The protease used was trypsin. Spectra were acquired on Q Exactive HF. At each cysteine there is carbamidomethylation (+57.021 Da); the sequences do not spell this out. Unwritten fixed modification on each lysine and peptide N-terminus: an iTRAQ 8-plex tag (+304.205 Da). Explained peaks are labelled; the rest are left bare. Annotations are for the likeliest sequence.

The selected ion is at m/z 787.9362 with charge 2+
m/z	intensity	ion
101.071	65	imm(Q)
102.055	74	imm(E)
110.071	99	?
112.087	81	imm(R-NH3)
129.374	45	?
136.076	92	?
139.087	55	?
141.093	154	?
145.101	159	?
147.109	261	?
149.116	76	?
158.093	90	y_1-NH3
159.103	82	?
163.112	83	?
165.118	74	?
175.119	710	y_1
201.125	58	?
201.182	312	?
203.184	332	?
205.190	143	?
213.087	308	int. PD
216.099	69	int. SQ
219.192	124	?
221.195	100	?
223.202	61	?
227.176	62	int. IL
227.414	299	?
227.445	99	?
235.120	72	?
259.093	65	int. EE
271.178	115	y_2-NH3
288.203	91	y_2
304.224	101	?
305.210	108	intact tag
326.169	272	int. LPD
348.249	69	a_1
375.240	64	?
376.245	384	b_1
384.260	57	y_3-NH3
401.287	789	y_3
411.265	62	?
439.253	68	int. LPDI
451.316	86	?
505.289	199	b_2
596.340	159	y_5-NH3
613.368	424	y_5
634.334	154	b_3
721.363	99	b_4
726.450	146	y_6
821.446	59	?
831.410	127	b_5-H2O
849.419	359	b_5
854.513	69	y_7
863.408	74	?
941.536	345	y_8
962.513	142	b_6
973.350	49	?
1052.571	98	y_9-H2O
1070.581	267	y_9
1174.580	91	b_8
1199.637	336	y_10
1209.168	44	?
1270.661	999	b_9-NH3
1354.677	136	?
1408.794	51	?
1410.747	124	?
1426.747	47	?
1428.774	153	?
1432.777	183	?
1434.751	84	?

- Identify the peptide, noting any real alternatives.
  AEESQLPDILR
Assignment confidence: very high, 99%
Next best: n/a

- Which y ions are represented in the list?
  y1, y2, y3, y5, y6, y7, y8, y9 and y10.